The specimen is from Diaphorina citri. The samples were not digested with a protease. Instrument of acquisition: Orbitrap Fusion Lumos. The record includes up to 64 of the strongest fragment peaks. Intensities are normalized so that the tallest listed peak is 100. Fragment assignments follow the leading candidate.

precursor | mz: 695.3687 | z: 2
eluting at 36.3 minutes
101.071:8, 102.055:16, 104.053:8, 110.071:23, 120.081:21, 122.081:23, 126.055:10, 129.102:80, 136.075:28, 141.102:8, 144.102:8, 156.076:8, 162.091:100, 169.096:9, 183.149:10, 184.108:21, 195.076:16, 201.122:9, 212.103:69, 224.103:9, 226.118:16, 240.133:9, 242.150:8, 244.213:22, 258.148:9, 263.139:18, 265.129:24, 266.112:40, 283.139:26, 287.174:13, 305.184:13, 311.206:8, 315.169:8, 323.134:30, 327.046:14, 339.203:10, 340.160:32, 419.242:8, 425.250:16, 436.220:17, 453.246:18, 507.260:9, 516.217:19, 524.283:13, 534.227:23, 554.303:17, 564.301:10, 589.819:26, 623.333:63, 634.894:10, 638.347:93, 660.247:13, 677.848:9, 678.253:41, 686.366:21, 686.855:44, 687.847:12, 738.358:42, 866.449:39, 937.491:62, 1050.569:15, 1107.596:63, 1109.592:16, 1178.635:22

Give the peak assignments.
263.139 y2 | 419.242 y3 | 623.333 y5 | 738.358 y6 | 866.449 y7 | 937.491 y8 | 1050.569 y9 | 1107.596 y10 | 554.303 y10^2+ | 1178.635 y11 | 589.819 y11^2+ | 638.347 y12^2+ | 212.103 b2 | 283.139 b3 | 340.160 b4 | 453.246 b5 | 524.283 b6 | 564.301 b11^2+ | 195.076 b2-NH3 | 265.129 b3-H2O | 266.112 b3-NH3 | 323.134 b4-NH3 | 436.220 b5-NH3 | 507.260 b6-NH3 | 1109.592 b11-H2O | 184.108 a2 | 425.250 a5 | 686.366 precursor-H2O^2+ | 686.855 precursor-NH3^2+ | 141.102 internal PA-CO | 169.096 internal PA | 226.118 internal PAG | 242.150 internal AGL | 339.203 internal PAGL | 104.053 imm M | 120.081 imm F

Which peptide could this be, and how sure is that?
NPAGLAKDGFRMI
Certainty: secure
Other contenders: none in contention

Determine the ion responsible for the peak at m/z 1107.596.
m/z 1107.596 represents y10, namely the last 10 residues (GLAKDGFRMI), charge 1+.

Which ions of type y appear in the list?
y2, y3, y5, y6, y7, y8, y9, y10, y11 and y12.

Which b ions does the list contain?
b2, b3, b4, b5, b6 and b11.